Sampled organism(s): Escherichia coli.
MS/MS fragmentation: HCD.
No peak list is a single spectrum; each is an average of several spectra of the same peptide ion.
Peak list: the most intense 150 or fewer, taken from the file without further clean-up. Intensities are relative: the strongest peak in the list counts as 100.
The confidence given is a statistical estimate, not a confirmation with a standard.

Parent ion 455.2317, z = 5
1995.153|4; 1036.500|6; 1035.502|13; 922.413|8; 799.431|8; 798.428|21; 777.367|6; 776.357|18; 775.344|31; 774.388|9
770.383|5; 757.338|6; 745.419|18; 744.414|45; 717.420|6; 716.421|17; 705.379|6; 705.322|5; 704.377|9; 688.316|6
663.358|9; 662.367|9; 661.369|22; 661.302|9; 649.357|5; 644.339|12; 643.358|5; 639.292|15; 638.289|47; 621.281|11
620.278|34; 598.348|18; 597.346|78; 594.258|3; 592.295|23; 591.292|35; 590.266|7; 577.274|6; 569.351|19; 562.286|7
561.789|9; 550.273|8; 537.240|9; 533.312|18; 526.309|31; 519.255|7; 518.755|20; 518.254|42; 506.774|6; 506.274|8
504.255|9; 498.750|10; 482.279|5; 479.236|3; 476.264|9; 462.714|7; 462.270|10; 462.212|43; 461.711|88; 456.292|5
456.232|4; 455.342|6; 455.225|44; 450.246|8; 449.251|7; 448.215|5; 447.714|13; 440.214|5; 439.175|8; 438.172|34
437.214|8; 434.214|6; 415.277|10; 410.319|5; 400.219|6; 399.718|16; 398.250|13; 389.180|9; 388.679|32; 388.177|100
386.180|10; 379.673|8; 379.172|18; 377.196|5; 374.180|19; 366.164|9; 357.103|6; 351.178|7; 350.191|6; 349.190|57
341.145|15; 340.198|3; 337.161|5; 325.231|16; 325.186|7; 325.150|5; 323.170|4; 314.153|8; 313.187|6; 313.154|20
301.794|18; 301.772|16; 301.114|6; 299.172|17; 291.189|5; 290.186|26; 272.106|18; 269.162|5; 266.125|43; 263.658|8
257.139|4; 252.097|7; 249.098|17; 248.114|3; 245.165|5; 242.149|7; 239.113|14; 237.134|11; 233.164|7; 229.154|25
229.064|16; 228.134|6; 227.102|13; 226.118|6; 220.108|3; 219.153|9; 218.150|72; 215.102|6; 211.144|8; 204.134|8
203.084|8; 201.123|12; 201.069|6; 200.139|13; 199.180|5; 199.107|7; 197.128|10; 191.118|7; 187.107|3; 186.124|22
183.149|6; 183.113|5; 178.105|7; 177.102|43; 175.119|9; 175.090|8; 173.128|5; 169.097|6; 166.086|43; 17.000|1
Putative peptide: HQGDVTHFLPENVHQALMAK, 0.99
PTMs: none
Molecular formula: C100H154N30O29S
Explained intensity: 56%
Cleavages seen: 15 of 19
Fragment matches: 175.09 internal MA-CO, 183.15 internal LP-CO, 187.11 internal DV-CO, 199.11 internal PE-CO, 200.14 y(2)-H2O, 201.12 y(2)-NH3, 203.08 internal MA, 211.14 internal LP, 215.10 internal DV, 218.15 y(2), 219.15 y(2) iso1, 227.10 internal PE, 237.13 internal VH, 239.11 internal TH, 248.11 b(2)-H2O, 249.10 b(2)-NH3, 266.13 b(2), 301.11 internal QGD, 313.19 internal QAL, 337.16 internal HQA, 341.15 internal PEN, 349.19 y(3), 350.19 y(3) iso1, 351.18 internal NVH, 379.17 b(7)-H2O 2+, 379.67 b(7)-H2O 2+ iso1, 386.18 internal THF, 388.18 b(7) 2+, 388.68 b(7) 2+ iso1, 389.18 b(7) 2+ iso2, 399.72 y(7) 2+, 400.22 y(7) 2+ iso1, 438.17 b(4), 439.18 b(4) iso1, 440.21 internal PENV, 449.25 y(8) 2+, 450.25 internal HQAL, 455.23 p 5+, 461.71 b(8) 2+, 462.21 b(8) 2+ iso1, 462.27 y(4), 462.71 b(8) 2+ iso2, 479.24 internal NVHQ, 506.27 y(9) 2+, 506.77 y(9) 2+ iso1, 518.25 b(9) 2+, 518.76 b(9) 2+ iso1, 519.26 b(9) 2+ iso2, 533.31 y(5), 537.24 b(5), 561.79 y(10)-H2O 2+, 562.29 y(10)-H2O 2+ iso1, 577.27 internal PENVH, 620.28 b(6)-H2O, 621.28 b(6)-H2O iso1, 638.29 b(6), 639.29 b(6) iso1, 644.34 y(6)-NH3, 661.37 y(6), 662.37 y(6) iso1, 688.32 b(12) 2+, 705.32 internal PENVHQ, 757.34 b(7)-H2O, 775.34 b(7), 776.36 b(7) iso1, 777.37 b(7) iso2, 798.43 y(7), 799.43 y(7) iso1, 922.41 b(8), 1035.50 b(9), 1036.50 b(9) iso1